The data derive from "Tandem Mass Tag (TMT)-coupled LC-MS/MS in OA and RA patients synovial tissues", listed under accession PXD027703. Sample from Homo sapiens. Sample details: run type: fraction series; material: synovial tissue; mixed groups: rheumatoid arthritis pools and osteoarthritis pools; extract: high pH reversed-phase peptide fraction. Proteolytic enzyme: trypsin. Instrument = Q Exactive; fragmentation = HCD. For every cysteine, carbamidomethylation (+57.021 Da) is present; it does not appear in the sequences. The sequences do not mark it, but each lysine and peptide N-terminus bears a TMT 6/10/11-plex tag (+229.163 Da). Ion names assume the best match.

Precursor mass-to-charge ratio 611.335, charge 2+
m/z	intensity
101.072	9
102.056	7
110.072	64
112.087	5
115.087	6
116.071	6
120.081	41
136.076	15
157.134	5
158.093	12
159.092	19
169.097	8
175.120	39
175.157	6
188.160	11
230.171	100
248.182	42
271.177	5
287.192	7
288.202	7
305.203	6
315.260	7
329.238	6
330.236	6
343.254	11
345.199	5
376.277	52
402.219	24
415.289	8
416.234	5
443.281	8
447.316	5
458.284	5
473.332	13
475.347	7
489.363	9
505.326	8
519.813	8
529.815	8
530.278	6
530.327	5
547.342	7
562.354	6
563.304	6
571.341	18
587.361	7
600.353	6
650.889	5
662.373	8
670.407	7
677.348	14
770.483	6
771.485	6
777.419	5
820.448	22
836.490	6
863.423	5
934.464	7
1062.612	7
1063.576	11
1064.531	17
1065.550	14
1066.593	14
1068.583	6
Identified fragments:
  175.120 y1 +R
  288.202 y2 +I
  287.192 b1 +G
  530.278 b3 +NE
  677.348 b4 +F
  863.423 b5 +W
  934.464 b6 +A
  158.093 y1-NH3
  271.177 y2-NH3
  402.219 y6-H2O++
  102.056 imm(E)
  112.087 imm(R-NH3)
  120.081 imm(F)
  159.092 imm(W)
  230.171 tag ion
Candidates, best first:
  GNEFWAIR: secure, 98%
Molecular formula: C54[13C]4H85N14[15N]O14
Share of listed intensity explained: 36%
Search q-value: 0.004
Source protein: Stromelysin-2 (MMP10, P09238)
Residues: 356-363
Neutral mass: 1220.655 Da
Stretches of unproven order: N2-E3